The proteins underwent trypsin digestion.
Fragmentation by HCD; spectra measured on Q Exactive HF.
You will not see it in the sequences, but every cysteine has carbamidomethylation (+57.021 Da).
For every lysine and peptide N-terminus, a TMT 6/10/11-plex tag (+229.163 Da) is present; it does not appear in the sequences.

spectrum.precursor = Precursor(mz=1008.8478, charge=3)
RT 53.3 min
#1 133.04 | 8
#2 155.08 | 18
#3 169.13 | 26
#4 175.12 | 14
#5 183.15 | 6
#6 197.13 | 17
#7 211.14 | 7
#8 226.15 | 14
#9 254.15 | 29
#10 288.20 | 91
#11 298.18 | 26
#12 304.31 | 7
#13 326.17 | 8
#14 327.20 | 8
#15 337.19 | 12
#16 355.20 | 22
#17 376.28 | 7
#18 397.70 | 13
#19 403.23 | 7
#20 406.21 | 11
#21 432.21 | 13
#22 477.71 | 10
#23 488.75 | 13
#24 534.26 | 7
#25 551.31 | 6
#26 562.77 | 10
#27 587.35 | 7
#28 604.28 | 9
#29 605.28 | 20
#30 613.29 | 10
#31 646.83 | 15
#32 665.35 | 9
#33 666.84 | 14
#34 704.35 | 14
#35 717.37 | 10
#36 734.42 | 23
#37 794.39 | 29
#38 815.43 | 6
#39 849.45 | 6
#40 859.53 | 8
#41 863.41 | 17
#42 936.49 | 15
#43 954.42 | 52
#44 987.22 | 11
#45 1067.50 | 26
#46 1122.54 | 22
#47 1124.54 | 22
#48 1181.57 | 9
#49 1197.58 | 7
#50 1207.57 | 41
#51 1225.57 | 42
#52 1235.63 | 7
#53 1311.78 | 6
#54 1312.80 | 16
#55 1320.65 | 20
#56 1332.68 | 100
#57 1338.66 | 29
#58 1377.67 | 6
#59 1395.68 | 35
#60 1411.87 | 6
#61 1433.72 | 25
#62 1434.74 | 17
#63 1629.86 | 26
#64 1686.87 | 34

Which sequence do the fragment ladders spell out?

Precursor m/z 1008.8478, charge 3+, neutral mass 3023.522 Da.

y ladder, read from the C-terminal end, beginning with water plus a proton (19.018):
y1 175.12: +156.10 = R
y2 288.20: +113.08 = L/I
y3 403.23: +115.03 = D
y5 587.35: +184.12 = possibly A + L/I (order not shown)
y6 734.42: +147.07 = F
y7 849.45: +115.03 = D
y8 936.49: +87.04 = S
y10 1122.54: +186.05 = possibly A + D, or E + G (order not shown)
y11 1235.63: +113.09 = L/I
y12 1332.68: +97.05 = P
y13 1433.72: +101.04 = T
y15 1629.86: +196.14 = possibly P + V (order not shown)
y16 1686.87: +57.01 = G
End of the y ladder to MH+: 1337.66 = a stretch of undetermined residues

b ladder from the N-terminus, baseline proton = 1.007:
b? 551.31: +550.30 = a stretch of undetermined residues
b? 665.35: +114.04 = N
b? 794.39: +129.04 = E
b? 954.42: +160.03 = C(+57.02)
b? 1067.50: +113.08 = L/I
b? 1124.54: +57.04 = G
b? 1225.57: +101.03 = T
b? 1338.66: +113.09 = L/I
b? 1395.68: +57.02 = G

Result: [550.30]NECLGTLG[196.14]TPL[186.05]SDF[184.12]DLR, incomplete where a mass is shown. L is written for L/I.

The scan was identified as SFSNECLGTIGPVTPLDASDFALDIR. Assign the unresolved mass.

Gap 550.30 -> (tmt)-SFS (550.295)
Gap 196.14 -> PV (196.121)
Gap 186.05 -> DA (186.064)
Gap 184.12 -> AL (184.121)
Calculated mass 3023.511 Da; observed 3023.522 Da.

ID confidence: secure, 99%
Marked peaks:
133.04,imm C(cam)
155.08,int GP
169.13,int PV-CO
175.12,y1
183.15,int PL-CO
197.13,int PV
211.14,int PL
254.15,int GPV
288.20,y2
298.18,int PVT
326.17,int PLD
355.20,int GPVT
403.23,y3
551.31,b3
587.35,y5
665.35,b4
666.84,y12++
717.37,y13++
734.42,y6
794.39,b5
815.43,y15++
849.45,y7
936.49,y8
954.42,b6
1067.50,b7
1122.54,y10
1124.54,b8
1197.58,a9
1207.57,b9-H2O
1225.57,b9
1235.63,y11
1320.65,b10-H2O
1332.68,y12
1338.66,b10
1377.67,b11-H2O
1395.68,b11
1433.72,y13
1629.86,y15
1686.87,y16